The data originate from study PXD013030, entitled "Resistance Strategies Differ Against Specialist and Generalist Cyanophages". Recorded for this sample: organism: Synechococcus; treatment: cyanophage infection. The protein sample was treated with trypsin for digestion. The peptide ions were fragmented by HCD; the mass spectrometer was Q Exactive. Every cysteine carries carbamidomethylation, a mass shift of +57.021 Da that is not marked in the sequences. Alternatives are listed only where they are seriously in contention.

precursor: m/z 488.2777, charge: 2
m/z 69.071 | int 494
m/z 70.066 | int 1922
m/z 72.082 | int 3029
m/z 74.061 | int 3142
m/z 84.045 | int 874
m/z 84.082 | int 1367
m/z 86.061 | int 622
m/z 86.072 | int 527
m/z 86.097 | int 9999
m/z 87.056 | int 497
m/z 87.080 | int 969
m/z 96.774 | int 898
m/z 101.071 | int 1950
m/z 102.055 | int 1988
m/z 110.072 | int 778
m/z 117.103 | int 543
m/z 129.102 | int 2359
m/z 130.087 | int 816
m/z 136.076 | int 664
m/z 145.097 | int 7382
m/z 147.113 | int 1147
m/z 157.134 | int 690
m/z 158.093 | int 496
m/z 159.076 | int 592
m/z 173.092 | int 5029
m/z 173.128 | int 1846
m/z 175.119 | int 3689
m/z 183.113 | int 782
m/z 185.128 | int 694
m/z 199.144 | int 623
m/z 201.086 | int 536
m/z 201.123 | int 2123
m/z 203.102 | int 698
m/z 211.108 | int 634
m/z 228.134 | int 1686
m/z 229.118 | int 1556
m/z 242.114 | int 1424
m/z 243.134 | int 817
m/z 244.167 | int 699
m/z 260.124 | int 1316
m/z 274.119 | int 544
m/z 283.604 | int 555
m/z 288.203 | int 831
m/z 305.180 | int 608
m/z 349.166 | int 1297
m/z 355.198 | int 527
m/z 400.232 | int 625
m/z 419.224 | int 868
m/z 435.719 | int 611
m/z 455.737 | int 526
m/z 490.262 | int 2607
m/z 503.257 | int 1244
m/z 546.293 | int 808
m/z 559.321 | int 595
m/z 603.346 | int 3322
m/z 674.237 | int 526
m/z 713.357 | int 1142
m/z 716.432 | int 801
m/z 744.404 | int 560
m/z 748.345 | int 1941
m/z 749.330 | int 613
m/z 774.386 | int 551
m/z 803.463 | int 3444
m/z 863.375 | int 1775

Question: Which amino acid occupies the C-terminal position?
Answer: K = lysine.

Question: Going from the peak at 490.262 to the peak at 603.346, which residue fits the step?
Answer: The gap equals 113.084 and corresponds to leucine or isoleucine (L/I), which has a residue mass of 113.084.

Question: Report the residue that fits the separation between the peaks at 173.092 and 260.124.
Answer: The gap amounts to 87.032; the matching residue is serine (S) at residue mass 87.032.

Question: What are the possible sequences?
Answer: TASLIANSAK
Match probability: 0.99

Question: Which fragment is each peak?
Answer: a_1 74.061, imm(K-NH3) 84.082, imm(L/I) 86.097, imm(N) 87.056, y_1-H2O 129.102, y_1-NH3 130.087, a_2 145.097, y_1 147.113, internal IA-CO 157.134, internal AS 159.076, b_2 173.092, internal IA 185.128, y_2-NH3 201.123, b_3-H2O 242.114, b_3 260.124, y_3 305.180, b_4-H2O 355.198, y_4 419.224, y_5 490.262, y_6 603.346, y_7 716.432, y_8 803.463